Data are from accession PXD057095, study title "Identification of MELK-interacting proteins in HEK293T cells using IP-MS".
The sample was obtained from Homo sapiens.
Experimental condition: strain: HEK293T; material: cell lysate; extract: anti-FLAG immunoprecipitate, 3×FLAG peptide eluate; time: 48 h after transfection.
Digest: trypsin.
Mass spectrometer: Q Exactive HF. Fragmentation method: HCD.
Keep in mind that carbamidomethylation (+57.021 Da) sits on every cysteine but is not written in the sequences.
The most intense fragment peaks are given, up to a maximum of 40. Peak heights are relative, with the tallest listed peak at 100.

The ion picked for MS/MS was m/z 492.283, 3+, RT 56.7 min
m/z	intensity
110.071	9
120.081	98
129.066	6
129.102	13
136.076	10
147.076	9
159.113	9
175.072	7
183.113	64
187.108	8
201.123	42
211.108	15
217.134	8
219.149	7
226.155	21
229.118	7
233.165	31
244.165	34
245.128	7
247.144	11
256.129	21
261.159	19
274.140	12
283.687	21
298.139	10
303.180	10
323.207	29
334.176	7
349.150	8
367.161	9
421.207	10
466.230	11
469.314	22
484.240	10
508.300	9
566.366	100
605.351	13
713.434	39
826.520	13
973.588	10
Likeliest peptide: EVSSVFIFPPKPK
Confidence: very high, 99%
Matched intensity: 81% | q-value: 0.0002 | Measured neutral mass: 1473.827 Da | Cleavage: one end was not made by the enzyme
Marked peaks: {"Imm-F": 120.081, "y(1)-H2O": 129.102, "int(SS-CO)": 147.076, "int(VS-CO)": 159.113, "int(SS)": 175.072, "int(VS)": 187.108, "a(2)": 201.123, "b(2)-H2O": 211.108, "int(FP-CO)": 217.134, "int(VF-CO)": 219.149, "y(2)-H2O": 226.155, "b(2)": 229.118, "int(FI-CO)": 233.165, "y(2)": 244.165, "int(FP)": 245.128, "int(VF)": 247.144, "int(VSS-H2O)": 256.129, "int(FI)": 261.159, "int(VSS)": 274.140, "y(5)^2": 283.687, "b(3)-H2O": 298.139, "int(PPK)": 323.207, "int(SVF)": 334.176, "int(SSVF)": 421.207, "y(4)": 469.314, "b(5)-H2O": 484.240, "y(5)": 566.366, "y(6)": 713.434, "y(7)": 826.520, "y(8)": 973.588}